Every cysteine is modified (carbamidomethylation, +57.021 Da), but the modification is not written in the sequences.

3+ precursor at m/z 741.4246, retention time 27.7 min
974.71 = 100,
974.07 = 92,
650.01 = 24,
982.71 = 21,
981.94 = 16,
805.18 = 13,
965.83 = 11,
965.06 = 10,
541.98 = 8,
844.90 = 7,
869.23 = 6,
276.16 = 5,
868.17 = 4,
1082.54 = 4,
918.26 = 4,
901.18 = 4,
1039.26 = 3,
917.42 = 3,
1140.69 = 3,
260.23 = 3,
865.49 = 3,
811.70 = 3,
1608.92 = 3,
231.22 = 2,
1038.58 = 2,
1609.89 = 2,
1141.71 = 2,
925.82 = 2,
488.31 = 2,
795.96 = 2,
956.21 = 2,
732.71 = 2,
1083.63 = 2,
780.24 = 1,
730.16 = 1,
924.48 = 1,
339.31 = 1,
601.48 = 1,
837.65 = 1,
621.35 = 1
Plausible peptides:
1. FKPIKPLGSGDTGSVHLVELK (0.99)
Mods: none | Elemental formula: C102H168N26O29 | Precursor mass error: +2.2 ppm | Intensity explained: 57% | Precursor neutral mass: 2221.252 Da | Termini: one end was not made by the enzyme | Residues the ladder does not order: F1-K2, P3-I4, P6-D11, T12-S14, V15-H16, V18-E19
Peak identities: 260.23 is y2; 276.16 is b2; 488.31 is y4; 541.98 is y10++; 601.48 is y5; 650.01 is b13++ or y19+++; 805.18 is y16++; 811.70 is b16++; 837.65 is y7; 868.17 is b17++; 869.23 is y17++; 965.06 is y19-H2O++; 965.83 is y19-NH3++; 974.07 is y19++; 981.94 is b19++; 1038.58 is b20++; 1082.54 is y10; 1083.63 is y10 M+1; 1140.69 is b11; 1141.71 is b11 M+1; 1608.92 is y16; 1609.89 is y16 M+1

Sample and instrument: Sample origin: Arabidopsis thaliana. The sample: material: recombinant phototropin2 protein. Peptides were produced with trypsin as the protease. Run on LTQ Orbitrap, fragmented with CID. Low-resolution MS/MS; allow 0.5 m/z on fragment masses.